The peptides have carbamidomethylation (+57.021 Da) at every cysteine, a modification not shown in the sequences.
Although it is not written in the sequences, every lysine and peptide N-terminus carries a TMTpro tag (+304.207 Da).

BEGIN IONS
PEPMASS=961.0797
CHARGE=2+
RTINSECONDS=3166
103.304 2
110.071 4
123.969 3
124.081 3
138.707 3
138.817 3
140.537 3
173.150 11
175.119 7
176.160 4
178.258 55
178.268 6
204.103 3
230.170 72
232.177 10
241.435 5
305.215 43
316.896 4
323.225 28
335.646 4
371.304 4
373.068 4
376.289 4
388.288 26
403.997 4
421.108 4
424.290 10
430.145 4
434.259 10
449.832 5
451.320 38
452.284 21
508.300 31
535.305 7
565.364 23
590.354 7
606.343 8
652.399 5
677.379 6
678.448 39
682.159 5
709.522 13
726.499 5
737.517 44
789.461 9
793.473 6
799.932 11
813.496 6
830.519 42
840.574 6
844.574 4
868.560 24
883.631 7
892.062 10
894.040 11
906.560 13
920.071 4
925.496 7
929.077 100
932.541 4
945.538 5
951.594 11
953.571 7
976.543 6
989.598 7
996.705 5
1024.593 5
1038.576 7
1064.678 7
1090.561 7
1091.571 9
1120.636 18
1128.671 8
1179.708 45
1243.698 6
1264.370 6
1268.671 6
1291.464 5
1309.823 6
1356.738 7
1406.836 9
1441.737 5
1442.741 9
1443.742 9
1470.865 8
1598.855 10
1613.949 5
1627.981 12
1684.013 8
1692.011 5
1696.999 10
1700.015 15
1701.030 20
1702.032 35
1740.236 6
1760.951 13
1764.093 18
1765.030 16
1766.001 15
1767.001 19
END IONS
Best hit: KMM[Oxidation]LDLNK
Confidence: 0.98
PTMs: oxidation on M3
Chemical formula: C66[13C]21H152N14[15N]6O22S2
Monoisotopic mass: 1920.1358 Da
Matched intensity: 35%
Bond coverage: 7 of 7
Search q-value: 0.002
Protein: Trifunctional enzyme subunit beta, mitochondrial (Hadhb, Q99JY0)
Location: 182-189
Taxon: Mus musculus
Neutral mass: 1920.145 Da
Order not fixed by the main ion series: none
Annotated peaks: y1 451.320, y2 565.364, y3 678.448, y4 793.473, y5 906.560, b1 737.517, b2 868.560, b4 1128.671, b5 1243.698, y6-CH4SO 989.598, y7-CH4SO 1120.636, b3-CH4SO 951.594, b4-CH4SO 1064.678, b5-CH4SO 1179.708, b7-CH4SO 1406.836, a1 709.522, precursor-CH4SO(2+) 929.077, intact tag 305.215

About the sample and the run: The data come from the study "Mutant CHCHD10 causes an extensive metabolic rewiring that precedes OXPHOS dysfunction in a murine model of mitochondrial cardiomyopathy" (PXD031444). Biological source: Mus musculus. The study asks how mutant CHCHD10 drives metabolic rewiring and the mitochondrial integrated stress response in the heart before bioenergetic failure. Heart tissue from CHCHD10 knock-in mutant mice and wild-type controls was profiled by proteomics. The sample: material: heart. Protease used: trypsin. Mass spectrometer: Orbitrap Fusion Lumos. Fragmentation method: HCD.